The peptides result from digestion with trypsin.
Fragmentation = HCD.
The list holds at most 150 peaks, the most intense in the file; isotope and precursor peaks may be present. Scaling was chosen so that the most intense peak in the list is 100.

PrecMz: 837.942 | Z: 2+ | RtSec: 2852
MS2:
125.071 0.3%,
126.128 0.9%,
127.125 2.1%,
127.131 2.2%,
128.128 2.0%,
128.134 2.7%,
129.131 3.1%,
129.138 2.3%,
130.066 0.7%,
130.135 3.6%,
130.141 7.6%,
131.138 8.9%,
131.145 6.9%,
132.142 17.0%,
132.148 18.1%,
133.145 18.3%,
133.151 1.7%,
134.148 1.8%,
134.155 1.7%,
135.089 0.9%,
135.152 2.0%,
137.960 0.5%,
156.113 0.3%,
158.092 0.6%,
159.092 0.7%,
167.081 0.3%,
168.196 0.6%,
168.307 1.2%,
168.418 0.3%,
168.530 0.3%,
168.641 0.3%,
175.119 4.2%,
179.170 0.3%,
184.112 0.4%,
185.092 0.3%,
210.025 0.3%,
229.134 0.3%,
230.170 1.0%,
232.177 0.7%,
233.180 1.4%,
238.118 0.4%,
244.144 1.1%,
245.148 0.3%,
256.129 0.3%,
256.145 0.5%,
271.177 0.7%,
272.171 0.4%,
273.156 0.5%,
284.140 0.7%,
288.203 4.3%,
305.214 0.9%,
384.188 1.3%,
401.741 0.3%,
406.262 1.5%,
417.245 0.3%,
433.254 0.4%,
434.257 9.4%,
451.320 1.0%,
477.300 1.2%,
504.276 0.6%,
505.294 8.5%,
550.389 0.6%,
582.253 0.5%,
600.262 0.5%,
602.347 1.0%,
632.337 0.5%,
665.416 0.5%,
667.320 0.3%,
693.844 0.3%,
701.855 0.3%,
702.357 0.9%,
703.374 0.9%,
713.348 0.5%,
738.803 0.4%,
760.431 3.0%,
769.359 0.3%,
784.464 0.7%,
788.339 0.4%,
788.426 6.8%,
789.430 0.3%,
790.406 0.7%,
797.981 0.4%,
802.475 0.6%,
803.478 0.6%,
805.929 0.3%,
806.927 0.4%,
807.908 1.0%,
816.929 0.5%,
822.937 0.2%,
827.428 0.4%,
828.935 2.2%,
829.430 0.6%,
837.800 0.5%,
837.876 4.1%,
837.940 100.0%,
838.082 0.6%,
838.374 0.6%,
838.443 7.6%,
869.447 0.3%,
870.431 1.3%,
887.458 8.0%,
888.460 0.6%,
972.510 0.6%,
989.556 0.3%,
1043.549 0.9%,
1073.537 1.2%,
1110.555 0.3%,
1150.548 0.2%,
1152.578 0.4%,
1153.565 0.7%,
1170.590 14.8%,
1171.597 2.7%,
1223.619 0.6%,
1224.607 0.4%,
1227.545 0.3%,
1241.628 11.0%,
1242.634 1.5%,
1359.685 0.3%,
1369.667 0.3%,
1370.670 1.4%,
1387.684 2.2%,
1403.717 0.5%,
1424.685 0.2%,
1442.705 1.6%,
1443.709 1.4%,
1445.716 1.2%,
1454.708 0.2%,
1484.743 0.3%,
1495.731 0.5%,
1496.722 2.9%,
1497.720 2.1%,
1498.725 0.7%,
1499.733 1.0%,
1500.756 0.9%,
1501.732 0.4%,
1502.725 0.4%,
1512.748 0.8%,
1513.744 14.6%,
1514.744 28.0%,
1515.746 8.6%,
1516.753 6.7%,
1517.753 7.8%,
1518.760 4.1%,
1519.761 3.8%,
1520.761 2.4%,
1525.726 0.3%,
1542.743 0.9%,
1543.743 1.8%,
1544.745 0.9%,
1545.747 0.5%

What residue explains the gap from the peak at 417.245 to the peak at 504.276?
That is a gap of 87.031, so it matches serine (S) (residue mass 87.032).

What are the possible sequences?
{"(+304.21)-EAPWPSAQSEIR": "99%"}

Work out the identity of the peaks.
{"175.119": "y1", "288.203": "y2", "417.245": "y3", "504.276": "y4", "632.337": "y5", "703.374": "y6", "790.406": "y7", "887.458": "y8", "1073.537": "y9", "1170.590": "y10", "1241.628": "y11", "434.257": "b1", "505.294": "b2", "602.347": "b3", "788.426": "b4", "972.510": "b6", "1043.549": "b7", "1387.684": "b10", "1500.756": "b11", "158.092": "y1-NH3", "271.177": "y2-NH3", "869.447": "y8-H2O", "870.431": "y8-NH3", "1152.578": "y10-H2O", "1153.565": "y10-NH3", "1223.619": "y11-H2O", "1224.607": "y11-NH3", "1369.667": "b10-H2O", "406.262": "a1", "477.300": "a2", "760.431": "a4", "1359.685": "a10", "828.935": "prec-H2O^2+", "837.940": "prec^2+", "167.081": "int. PS-H2O", "185.092": "int. PS", "238.118": "int. PSA-H2O", "256.129": "int. PSA", "256.145": "int. PW-CO", "284.140": "int. PW", "384.188": "int. PSAQ", "600.262": "int. PSAQSE", "667.320": "int. PWPSAQ", "159.092": "immonium W", "305.214": "whole tag", "126.128": "reporter", "127.125": "reporter", "127.131": "reporter", "128.128": "reporter", "128.134": "reporter", "129.131": "reporter", "129.138": "reporter", "130.135": "reporter", "130.141": "reporter", "131.138": "reporter", "131.145": "reporter", "132.142": "reporter", "132.148": "reporter", "133.145": "reporter", "133.151": "reporter", "134.148": "reporter", "134.155": "reporter", "135.152": "reporter", "789.430": "b4 13C", "829.430": "prec-H2O^2+ 13C", "838.443": "prec^2+ 13C", "888.460": "y8 13C", "1171.597": "y10 13C", "1242.634": "y11 13C"}